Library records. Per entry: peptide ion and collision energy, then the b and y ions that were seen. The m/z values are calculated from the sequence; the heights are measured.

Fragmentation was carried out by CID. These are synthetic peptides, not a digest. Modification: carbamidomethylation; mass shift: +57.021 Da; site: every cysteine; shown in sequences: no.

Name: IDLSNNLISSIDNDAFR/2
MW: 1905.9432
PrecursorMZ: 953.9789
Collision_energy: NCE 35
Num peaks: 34
322.187 2 y2
342.202 1 b3
393.224 5 y3
429.234 2 b4
508.251 6 y4
543.277 2 b5
569.280 1 y10^2
622.294 11 y5
625.822 1 y11^2
657.320 4 b6
682.844 1 y12^2
737.321 36 y6
770.404 10 b7
783.381 3 y14^2
839.923 9 y15^2
850.405 13 y7
883.488 16 b8
897.437 2 y16^2
937.437 27 y8
970.520 2 b9
1024.469 100 y9
1057.552 2 b10
1137.553 42 y10
1170.636 5 b11
1250.638 11 y11
1285.663 5 b12
1364.680 8 y12
1399.706 2 b13
1478.723 4 y13
1514.733 2 b14
1565.755 2 y14
1585.770 2 b15
1678.839 1 y15
1732.839 2 b16

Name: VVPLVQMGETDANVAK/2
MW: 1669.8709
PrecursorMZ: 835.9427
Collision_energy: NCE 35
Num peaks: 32
296.197 1 b3
317.218 1 y3
409.281 2 b4
424.211 1 y8^2
431.261 2 y4
502.298 2 y5
508.349 3 b5
518.242 1 y10^2
582.272 1 y11^2
617.325 4 y6
636.408 3 b6
688.348 4 y13^2
718.373 4 y7
736.874 100 y14^2
767.448 6 b7
786.409 2 y15^2
824.470 3 b8
847.416 2 y8
904.437 10 y9
953.512 3 b9
1035.478 5 y10
1054.560 2 b10
1163.536 6 y11
1169.587 1 b11
1240.624 2 b12
1262.604 3 y12
1354.667 1 b13
1375.689 1 y13
1453.736 4 b14
1472.741 2 y14
1524.773 2 b15
1571.810 1 y15

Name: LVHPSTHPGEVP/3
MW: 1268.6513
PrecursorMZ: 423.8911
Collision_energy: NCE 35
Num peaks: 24
213.160 2 b2
215.139 9 y2
267.655 1 b5^2
318.161 1 y6^2
318.179 1 b6^2
344.182 1 y3
350.219 20 b3
386.709 9 b7^2
401.203 4 y4
412.201 2 y8^2
447.271 1 b4
460.727 9 y9^2
463.746 3 b9^2
498.256 5 y5
528.267 100 b10^2
529.257 97 y10^2
534.303 1 b5
635.315 2 y6
635.351 2 b6
736.362 1 y7
772.410 16 b7
920.447 1 y9
1055.527 1 b10
1057.506 1 y10

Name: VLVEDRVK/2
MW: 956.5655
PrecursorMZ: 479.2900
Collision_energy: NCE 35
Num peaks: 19
147.113 2 y1
213.160 37 b2
246.181 2 y2
259.158 1 y4^2
312.228 7 b3
323.680 1 y5^2
356.703 1 b6^2
373.214 64 y6^2
402.282 30 y3
406.237 1 b7^2
429.756 34 y7^2
441.271 4 b4
517.309 18 y4
556.298 12 b5
646.352 45 y5
712.399 4 b6
745.420 100 y6
811.467 13 b7
858.504 5 y7

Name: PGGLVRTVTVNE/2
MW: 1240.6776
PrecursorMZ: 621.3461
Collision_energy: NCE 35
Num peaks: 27
212.103 4 b3
262.103 42 y2
290.682 1 b6^2
325.187 9 b4
341.206 1 b7^2
361.172 7 y3
390.740 4 b8^2
424.255 7 b5
441.264 14 b9^2
462.219 14 y4
490.798 15 b10^2
544.309 1 y10^2
547.819 39 b11^2
561.288 2 y5
572.820 1 y11^2
580.357 11 b6
662.336 2 y6
681.404 6 b7
780.473 55 b8
818.437 14 y7
881.520 26 b9
917.505 13 y8
980.589 100 b10
1030.589 1 y9
1087.611 4 y10
1094.632 6 b11
1144.632 4 y11

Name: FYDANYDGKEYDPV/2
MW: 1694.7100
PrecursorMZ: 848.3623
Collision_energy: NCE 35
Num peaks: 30
311.139 4 b2
330.166 11 y3
404.198 1 y7^2
426.166 8 b3
493.229 2 y4
497.203 3 b4
537.730 1 b9^2
600.264 1 y10^2
602.251 1 b10^2
611.246 7 b5
622.272 3 y5
693.296 1 y12^2
741.296 13 b12^2
750.367 5 y6
774.309 17 b6
774.828 17 y13^2
789.823 5 b13^2
807.388 15 y7
889.336 9 b7
922.415 26 y8
946.358 1 b8
1074.453 7 b9
1085.479 19 y9
1199.521 17 y10
1203.495 6 b10
1270.559 7 y11
1366.559 26 b11
1385.586 19 y12
1481.586 100 b12
1548.649 1 y13

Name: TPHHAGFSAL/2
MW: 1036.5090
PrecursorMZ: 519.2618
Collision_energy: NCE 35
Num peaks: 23
199.108 4 b2
203.139 7 y2
290.171 4 y3
301.146 1 b6^2
336.167 2 b3
351.682 1 y7^2
374.680 4 b7^2
418.196 19 b8^2
420.212 100 y8^2
437.239 2 y4
453.714 82 b9^2
468.738 9 y9^2
473.226 4 b4
494.261 2 y5
544.263 3 b5
565.298 2 y6
601.284 2 b6
702.357 4 y7
748.353 10 b7
835.385 5 b8
839.416 10 y8
906.422 5 b9
936.469 1 y9

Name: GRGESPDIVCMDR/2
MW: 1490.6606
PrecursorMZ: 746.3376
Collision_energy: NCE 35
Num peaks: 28
214.130 2 b2
271.151 1 b3
290.146 2 y2
397.188 3 y6^2
400.194 19 b4
421.186 4 y3
456.233 2 b9^2
487.226 9 b5
503.228 9 y8^2
536.248 7 b10^2
581.217 20 y4
584.279 9 b6
611.266 3 y10^2
659.282 7 b12^2
680.285 14 y5
699.306 100 b7
717.827 26 y12^2
793.370 94 y6
812.390 11 b8
908.396 4 y7
911.458 15 b9
1005.449 25 y8
1071.489 10 b10
1092.481 27 y9
1202.529 3 b11
1221.524 4 y10
1278.545 17 y11
1317.556 46 b12

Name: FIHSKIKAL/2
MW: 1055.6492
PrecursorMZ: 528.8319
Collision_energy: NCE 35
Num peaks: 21
203.139 4 y2
243.129 1 b4^2
261.160 4 b2
307.176 1 b5^2
330.226 1 y6^2
331.234 5 y3
363.719 1 b6^2
398.756 100 y7^2
427.766 25 b7^2
444.318 4 y4
455.298 8 y8^2
463.285 42 b8^2
485.251 3 b4
572.413 6 y5
613.346 5 b5
659.445 24 y6
726.430 6 b6
796.504 20 y7
854.525 7 b7
909.588 1 y8
925.562 1 b8

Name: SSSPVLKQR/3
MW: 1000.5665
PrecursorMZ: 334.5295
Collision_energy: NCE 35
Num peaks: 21
152.092 1 y2^2
175.071 16 b2
175.119 16 y1
216.140 1 y3^2
262.103 1 b3
303.178 4 y2
350.205 1 b7^2
359.156 1 b4
370.742 18 y6^2
414.235 100 b8^2
414.259 100 y7^2
431.272 5 y3
457.775 20 y8^2
458.225 11 b5
544.357 1 y4
571.309 1 b6
643.425 1 y5
699.404 1 b7
740.478 1 y6
827.462 1 b8
827.510 1 y7

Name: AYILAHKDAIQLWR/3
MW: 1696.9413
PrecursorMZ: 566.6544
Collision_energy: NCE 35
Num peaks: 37
175.119 3 y1
181.103 1 y2^2
235.108 26 b2
301.674 3 y4^2
335.190 1 b6^2
348.192 24 b3
358.216 2 y5^2
361.198 12 y2
393.735 1 y6^2
399.237 2 b7^2
451.248 7 y7^2
456.751 4 b8^2
461.276 7 b4
474.282 23 y3
492.269 13 b9^2
515.296 13 y8^2
532.313 9 b5
548.811 36 b10^2
583.825 17 y9^2
602.341 38 y4
612.840 7 b11^2
619.344 66 y10^2
669.372 10 b6
669.382 10 b12^2
675.886 100 y11^2
715.425 11 y5
732.428 92 y12^2
762.422 5 b13^2
786.462 7 y6
797.467 3 b7
813.959 2 y13^2
901.489 6 y7
912.494 1 b8
983.531 3 b9
1029.584 2 y8
1096.615 4 b10
1224.674 1 b11

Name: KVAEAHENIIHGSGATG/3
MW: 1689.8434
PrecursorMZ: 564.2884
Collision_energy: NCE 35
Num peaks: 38
177.087 5 y2
228.171 1 b2
248.124 1 y3
250.147 1 b5^2
299.208 1 b3
305.146 2 y4
318.677 4 b6^2
350.175 1 y8^2
383.198 7 b7^2
392.178 1 y5
428.250 6 b4
440.220 5 b8^2
449.199 3 y6
496.762 22 b9^2
499.287 2 b5
586.258 5 y7
596.789 1 y12^2
621.833 16 b11^2
632.307 13 y13^2
636.346 6 b6
650.344 4 b12^2
693.860 6 b13^2
696.829 1 y14^2
699.342 7 y8
722.371 13 b14^2
732.347 34 y15^2
757.889 100 b15^2
765.389 1 b7
781.882 57 y16^2
808.413 6 b16^2
812.426 2 y9
879.432 1 b8
926.469 4 y10
992.516 1 b9
1055.512 2 y11
1105.600 1 b10
1192.571 1 y12
1263.608 1 y13